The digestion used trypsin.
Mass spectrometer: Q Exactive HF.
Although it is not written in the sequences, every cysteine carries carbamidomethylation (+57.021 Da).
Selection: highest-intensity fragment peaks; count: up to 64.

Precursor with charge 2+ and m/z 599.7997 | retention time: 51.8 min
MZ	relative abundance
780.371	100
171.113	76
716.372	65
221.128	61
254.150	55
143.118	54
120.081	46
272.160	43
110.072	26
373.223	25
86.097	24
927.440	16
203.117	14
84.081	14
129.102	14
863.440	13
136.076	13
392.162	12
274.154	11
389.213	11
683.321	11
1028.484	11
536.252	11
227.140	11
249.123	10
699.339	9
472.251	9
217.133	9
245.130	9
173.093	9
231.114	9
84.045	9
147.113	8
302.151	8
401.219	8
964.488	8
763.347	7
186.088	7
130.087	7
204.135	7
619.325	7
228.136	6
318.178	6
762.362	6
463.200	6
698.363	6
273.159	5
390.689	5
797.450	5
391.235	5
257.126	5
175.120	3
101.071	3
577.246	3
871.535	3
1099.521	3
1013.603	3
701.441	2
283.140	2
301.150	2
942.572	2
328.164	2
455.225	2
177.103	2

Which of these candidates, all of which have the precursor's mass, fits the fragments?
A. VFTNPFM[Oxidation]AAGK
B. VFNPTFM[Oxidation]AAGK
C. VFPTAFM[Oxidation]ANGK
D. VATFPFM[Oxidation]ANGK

D

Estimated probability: 99%
Ion assignments: 84.081 is immonium K-NH3, 120.081 is immonium F, 129.102 is y1-H2O, 130.087 is y1-NH3, 143.118 is a2, 147.113 is y1, 171.113 is b2, 173.093 is internal AT, 186.088 is internal AN, 204.135 is y2, 217.133 is internal FP-CO, 221.128 is internal TF-CO, 231.114 is internal TF-H2O, 245.130 is internal FP, 249.123 is internal TF, 254.150 is b3-H2O, 272.160 is b3, 301.150 is y3-NH3, 318.178 is y3, 389.213 is y4, 390.689 is y7^2+, 392.162 is internal PFM[Oxidation], 401.219 is b4-H2O, 463.200 is internal PFM[Oxidation]A, 472.251 is y5-CH4SO, 536.252 is y5, 577.246 is internal PFM[Oxidation]AN, 683.321 is y6, 716.372 is y7-CH4SO, 763.347 is y7-NH3, 780.371 is y7, 863.440 is y8-CH4SO, 927.440 is y8, 964.488 is y9-CH4SO, 1028.484 is y9, 1099.521 is y10